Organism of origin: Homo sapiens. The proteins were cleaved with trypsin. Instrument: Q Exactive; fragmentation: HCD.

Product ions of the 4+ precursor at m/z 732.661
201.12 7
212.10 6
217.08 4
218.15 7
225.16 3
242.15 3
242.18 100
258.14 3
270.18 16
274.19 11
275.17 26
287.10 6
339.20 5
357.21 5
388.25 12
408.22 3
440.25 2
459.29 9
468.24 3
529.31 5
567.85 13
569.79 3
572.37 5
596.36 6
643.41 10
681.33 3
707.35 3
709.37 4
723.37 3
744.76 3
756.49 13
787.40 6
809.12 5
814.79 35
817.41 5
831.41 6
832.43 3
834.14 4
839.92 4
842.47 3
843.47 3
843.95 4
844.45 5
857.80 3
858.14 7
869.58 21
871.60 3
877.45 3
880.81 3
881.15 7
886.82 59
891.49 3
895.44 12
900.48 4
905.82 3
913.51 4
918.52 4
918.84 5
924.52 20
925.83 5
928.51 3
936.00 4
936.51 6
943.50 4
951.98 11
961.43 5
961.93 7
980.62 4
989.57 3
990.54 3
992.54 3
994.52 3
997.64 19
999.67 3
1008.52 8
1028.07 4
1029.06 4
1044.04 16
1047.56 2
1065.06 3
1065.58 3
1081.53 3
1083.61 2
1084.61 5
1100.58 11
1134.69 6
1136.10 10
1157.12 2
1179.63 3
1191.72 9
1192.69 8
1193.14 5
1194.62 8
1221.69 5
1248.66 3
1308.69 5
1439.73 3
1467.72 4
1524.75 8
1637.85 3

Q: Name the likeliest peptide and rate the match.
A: (+57.02)-VLSEPNPRPVFGIC(+57.02)LGHQLLALAIGAK
Reliability: 85%
Not ruled out: something unlisted, probability 15%

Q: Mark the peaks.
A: 218.15: y(2) +AK, 275.17: y(3) +G, 388.25: y(4) +I, 459.29: y(5) +A, 572.37: y(6) +L, 643.41: y(7) +A, 756.49: y(8) +L, 869.58: y(9) +L, 997.64: y(10) +Q, 1134.69: y(11) +H, 567.85: y(11) 2+, 1191.72: y(12) +G, 596.36: y(12) 2+, 989.57: y(19) 2+, 1221.69: y(23) 2+, 814.79: y(23) 3+, 857.80: y(24) 3+ +E, 886.82: y(25) 3+ +S, 924.52: y(26) 3+ +L, 270.18: b(2) +(+57.02)-VL, 357.21: b(3) +S, 201.12: y(2)-NH3, 258.14: y(3)-NH3, 980.62: y(10)-NH3, 339.20: b(3)-H2O, 468.24: b(4)-H2O, 242.18: a(2), 212.10: int. PN, 217.08: int. SE, 242.15: int. QL, 858.14: y(24) 3+ isotope

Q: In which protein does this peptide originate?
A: Multifunctional protein CAD (CAD, P27708), residues 239 to 265.